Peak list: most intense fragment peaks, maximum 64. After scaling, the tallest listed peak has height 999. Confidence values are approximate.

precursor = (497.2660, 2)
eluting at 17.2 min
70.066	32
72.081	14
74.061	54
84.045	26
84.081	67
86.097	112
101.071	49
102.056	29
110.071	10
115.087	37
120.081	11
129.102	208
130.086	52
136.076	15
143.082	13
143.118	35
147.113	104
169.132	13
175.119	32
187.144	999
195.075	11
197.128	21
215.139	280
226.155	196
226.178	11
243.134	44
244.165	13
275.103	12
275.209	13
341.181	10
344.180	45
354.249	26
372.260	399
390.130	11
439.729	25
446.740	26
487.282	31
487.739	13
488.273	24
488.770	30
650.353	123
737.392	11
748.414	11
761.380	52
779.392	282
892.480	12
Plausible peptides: {"TLEYDPKK": 0.99}
Calculated monoisotopic mass: 992.5179 Da; Precursor mass error: -0.4 ppm; Cleavages seen: 7 of 7; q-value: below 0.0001; Protein's organism: Nasonia vitripennis
Peak assignments: 147.113: y1, 275.209: y2, 372.260: y3, 487.282: y4, 650.353: y5, 779.392: y6, 892.480: y7, 446.740: y7++, 215.139: b2, 344.180: b3, 129.102: y1-H2O, 130.086: y1-NH3, 354.249: y3-H2O, 761.380: y6-H2O, 197.128: b2-H2O, 74.061: a1, 187.144: a2, 226.155: PK internal, 243.134: LE internal, 341.181: DPK internal, 70.066: imm P, 84.045: imm E-H2O, 84.081: imm K-NH3, 86.097: imm L/I, 102.056: imm E, 136.076: imm Y

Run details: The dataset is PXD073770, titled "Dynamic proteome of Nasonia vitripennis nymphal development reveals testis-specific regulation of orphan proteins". The analysed material came from Nasonia vitripennis. Digestion of the proteins employed trypsin. Measured on Q Exactive HF.